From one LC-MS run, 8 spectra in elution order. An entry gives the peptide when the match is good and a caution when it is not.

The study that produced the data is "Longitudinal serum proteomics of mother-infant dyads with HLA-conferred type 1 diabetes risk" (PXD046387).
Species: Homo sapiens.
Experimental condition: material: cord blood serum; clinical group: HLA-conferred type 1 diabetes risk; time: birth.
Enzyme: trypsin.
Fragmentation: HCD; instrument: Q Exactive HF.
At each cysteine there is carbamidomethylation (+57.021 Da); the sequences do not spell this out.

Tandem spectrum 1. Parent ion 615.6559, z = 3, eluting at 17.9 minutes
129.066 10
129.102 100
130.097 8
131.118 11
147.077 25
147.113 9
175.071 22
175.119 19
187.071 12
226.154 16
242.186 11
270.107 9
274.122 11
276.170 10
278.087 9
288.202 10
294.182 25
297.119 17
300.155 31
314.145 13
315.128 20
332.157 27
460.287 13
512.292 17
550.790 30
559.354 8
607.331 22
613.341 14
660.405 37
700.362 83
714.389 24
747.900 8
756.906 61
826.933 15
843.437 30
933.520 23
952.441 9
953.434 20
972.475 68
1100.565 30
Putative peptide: SSRIGEIKEETTSHLR at M+2 (confidence 0.90)
Theoretical neutral mass: 1841.9595 Da | Bond coverage: 12 of 15 | Neutral mass: 1843.946 Da (M+2 peak)
Labelled peaks:
147.077 → a2
175.071 → b2
175.119 → y1
187.071 → internal GE
242.186 → internal IK
288.202 → y2
300.155 → internal IGE
314.145 → b3-NH3
512.292 → y4
550.790 → y9²⁺
607.331 → y10²⁺
613.341 → y5
700.362 → y12²⁺
714.389 → y6
747.900 → y13-H2O²⁺
756.906 → y13²⁺
843.437 → y7
972.475 → y8
1100.565 → y9

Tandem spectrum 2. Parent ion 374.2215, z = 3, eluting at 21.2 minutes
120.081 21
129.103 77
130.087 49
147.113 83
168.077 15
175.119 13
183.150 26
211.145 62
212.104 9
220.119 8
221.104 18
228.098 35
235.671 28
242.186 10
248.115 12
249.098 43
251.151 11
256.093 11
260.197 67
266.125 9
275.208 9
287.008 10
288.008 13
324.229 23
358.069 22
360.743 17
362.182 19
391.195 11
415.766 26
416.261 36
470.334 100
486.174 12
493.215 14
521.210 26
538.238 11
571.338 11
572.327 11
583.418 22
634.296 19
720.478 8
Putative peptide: DR[Deamidated]QHLPLIK (confidence 0.90)
Theoretical neutral mass: 1119.6400 Da | Bond coverage: 5 of 8 | Neutral mass: 1119.643 Da
Labelled peaks:
129.103 → y1-H2O
130.087 → y1-NH3
147.113 → y1
183.150 → internal LP-CO
211.145 → internal LP
235.671 → y4²⁺
242.186 → y2-H2O
251.151 → internal HL
256.093 → b2-NH3
260.197 → y2
266.125 → internal QH
324.229 → internal LPL
360.743 → y6²⁺
416.261 → y7-NH3²⁺
470.334 → y4
521.210 → b4-NH3
538.238 → b4
583.418 → y5
634.296 → b5-NH3
720.478 → y6

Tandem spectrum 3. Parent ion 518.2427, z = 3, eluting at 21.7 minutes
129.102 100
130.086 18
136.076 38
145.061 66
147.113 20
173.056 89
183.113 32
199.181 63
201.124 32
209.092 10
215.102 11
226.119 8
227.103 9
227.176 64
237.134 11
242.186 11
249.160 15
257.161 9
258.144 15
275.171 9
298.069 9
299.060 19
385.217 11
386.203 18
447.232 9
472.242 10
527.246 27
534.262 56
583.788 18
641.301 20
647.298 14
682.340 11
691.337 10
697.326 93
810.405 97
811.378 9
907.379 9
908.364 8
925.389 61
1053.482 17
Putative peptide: [Carbamyl]-EVDLKDYEDQQK (confidence 0.90)
Theoretical neutral mass: 1551.7053 Da | Bond coverage: 8 of 11 | Neutral mass: 1551.706 Da
Labelled peaks:
129.102 → y1-H2O
130.086 → y1-NH3
136.076 → Imm-Y
145.061 → a1
147.113 → y1
173.056 → b1
257.161 → y2-H2O
258.144 → y2-NH3
275.171 → y2
385.217 → y3-H2O
386.203 → y3-NH3
472.242 → internal DLKD
527.246 → y8²⁺
583.788 → y9²⁺
641.301 → y10²⁺
647.298 → y5
907.379 → y7-H2O
908.364 → y7-NH3
925.389 → y7
1053.482 → y8

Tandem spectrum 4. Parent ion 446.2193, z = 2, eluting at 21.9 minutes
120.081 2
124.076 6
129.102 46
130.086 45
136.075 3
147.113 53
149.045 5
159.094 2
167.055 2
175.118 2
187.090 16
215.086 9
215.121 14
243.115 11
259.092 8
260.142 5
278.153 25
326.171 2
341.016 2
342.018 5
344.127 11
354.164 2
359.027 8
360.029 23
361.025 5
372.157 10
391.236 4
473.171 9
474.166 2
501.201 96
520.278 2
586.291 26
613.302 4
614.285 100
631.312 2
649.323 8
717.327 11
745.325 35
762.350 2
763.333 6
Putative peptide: M[Oxidation]LE[Dehydrated]EIMK (confidence 0.45)
Neutral mass: 890.424 Da
Labelled peaks:
129.102 → y1-H2O
130.086 → y1-NH3
147.113 → y1
243.115 → b2-H2O
260.142 → y2-H2O
278.153 → y2
354.164 → internal LE[Dehydrated]E
372.157 → b3
391.236 → y3
501.201 → b4
520.278 → y4
586.291 → a5
613.302 → y5-H2O
614.285 → b5
631.312 → y5
717.327 → a6
745.325 → b6

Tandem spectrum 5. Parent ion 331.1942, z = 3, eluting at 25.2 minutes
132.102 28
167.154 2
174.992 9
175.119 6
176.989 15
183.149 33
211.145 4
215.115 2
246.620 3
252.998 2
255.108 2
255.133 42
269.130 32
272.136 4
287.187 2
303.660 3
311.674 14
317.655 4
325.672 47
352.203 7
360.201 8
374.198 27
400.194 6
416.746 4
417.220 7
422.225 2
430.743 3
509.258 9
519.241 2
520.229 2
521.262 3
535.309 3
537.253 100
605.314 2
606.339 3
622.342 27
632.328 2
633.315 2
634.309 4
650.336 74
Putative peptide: DRQHLPLI (confidence 0.99)
Theoretical neutral mass: 990.5611 Da | Bond coverage: 6 of 7 | Neutral mass: 990.561 Da
Labelled peaks:
132.102 → y1
183.149 → internal LP-CO
211.145 → internal LP
255.108 → b2-NH3
269.130 → b4²⁺
272.136 → b2
325.672 → b5²⁺
374.198 → b6²⁺
400.194 → b3
422.225 → b7-NH3²⁺
430.743 → b7²⁺
509.258 → a4
519.241 → b4-H2O
520.229 → b4-NH3
535.309 → internal RQHL
537.253 → b4
622.342 → a5
632.328 → b5-H2O
633.315 → b5-NH3
650.336 → b5

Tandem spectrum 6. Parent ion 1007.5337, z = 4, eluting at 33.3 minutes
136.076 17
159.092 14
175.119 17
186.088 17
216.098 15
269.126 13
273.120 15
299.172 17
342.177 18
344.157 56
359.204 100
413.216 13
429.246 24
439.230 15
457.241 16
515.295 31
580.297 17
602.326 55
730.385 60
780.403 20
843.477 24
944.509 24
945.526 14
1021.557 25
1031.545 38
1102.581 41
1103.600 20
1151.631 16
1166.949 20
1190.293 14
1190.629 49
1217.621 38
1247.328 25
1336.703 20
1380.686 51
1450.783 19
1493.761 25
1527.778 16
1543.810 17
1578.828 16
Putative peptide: MSQGISSYLAWYQQKPGKAPELLIYAASTLQSGVPSR at M+1 (confidence 0.90)
Theoretical neutral mass: 4025.0721 Da | Bond coverage: 11 of 36 | Neutral mass: 4026.106 Da (M+1 peak)
Labelled peaks:
136.076 → Imm-Y
159.092 → Imm-W
175.119 → y1
186.088 → internal QG
216.098 → internal SQ
273.120 → internal SQG
299.172 → internal QGI
342.177 → y3-NH3
359.204 → y3
515.295 → y5
602.326 → y6
730.385 → y7
843.477 → y8
944.509 → y9
1031.545 → y10
1102.581 → y11
1190.293 → b33³⁺
1190.629 → b33³⁺+i
1336.703 → y13

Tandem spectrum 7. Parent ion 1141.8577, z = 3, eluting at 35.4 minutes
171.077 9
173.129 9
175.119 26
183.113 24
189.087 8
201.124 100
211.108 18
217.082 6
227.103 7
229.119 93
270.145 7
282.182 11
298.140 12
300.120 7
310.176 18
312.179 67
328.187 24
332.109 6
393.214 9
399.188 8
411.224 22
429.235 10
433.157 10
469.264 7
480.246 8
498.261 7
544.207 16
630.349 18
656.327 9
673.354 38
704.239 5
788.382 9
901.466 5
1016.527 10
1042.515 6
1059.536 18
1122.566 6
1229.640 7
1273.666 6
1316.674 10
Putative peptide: EVVTSEDGSDCPEAMDLGTLSGIGTLDGFRHR at M+2 (confidence 0.60)
Neutral mass: 3422.551 Da (M+2 peak)
Labelled peaks:
171.077 → internal TS-H2O
175.119 → y1
189.087 → internal TS
201.124 → a2
211.108 → b2-H2O
217.082 → internal SE
227.103 → internal PE
229.119 → b2
298.140 → internal PEA
310.176 → b3-H2O
312.179 → y2
328.187 → b3
332.109 → internal SED
411.224 → b4-H2O
429.235 → b4
433.157 → internal TSED
498.261 → b5-H2O
544.207 → internal PEAMD

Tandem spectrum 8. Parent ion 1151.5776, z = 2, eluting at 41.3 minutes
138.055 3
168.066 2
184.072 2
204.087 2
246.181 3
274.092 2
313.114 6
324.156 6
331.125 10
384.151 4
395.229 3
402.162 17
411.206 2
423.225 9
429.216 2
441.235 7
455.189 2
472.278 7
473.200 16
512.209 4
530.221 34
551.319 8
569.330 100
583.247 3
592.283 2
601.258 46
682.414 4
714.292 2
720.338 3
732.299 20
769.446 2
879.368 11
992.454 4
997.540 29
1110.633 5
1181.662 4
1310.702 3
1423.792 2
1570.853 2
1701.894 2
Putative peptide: [Carbamyl]-GTEAAGAMFLEAIPMSIPPEVK (confidence 0.90)
Theoretical neutral mass: 2301.1385 Da | Bond coverage: 16 of 21 | Neutral mass: 2301.141 Da
Labelled peaks:
184.072 → b2-H2O
246.181 → y2
313.114 → b3-H2O
324.156 → internal PPE
331.125 → b3
384.151 → b4-H2O
395.229 → internal SIPP
402.162 → b4
423.225 → internal PPEV
429.216 → internal IPMS
455.189 → b5-H2O
472.278 → y4
473.200 → b5
512.209 → b6-H2O
530.221 → b6
551.319 → y5-H2O
569.330 → y5
583.247 → b7-H2O
601.258 → b7
682.414 → y6
714.292 → b8-H2O
732.299 → b8
769.446 → y7
879.368 → b9
992.454 → b10
997.540 → y9
1110.633 → y10
1181.662 → y11
1310.702 → y12
1423.792 → y13
1570.853 → y14
1701.894 → y15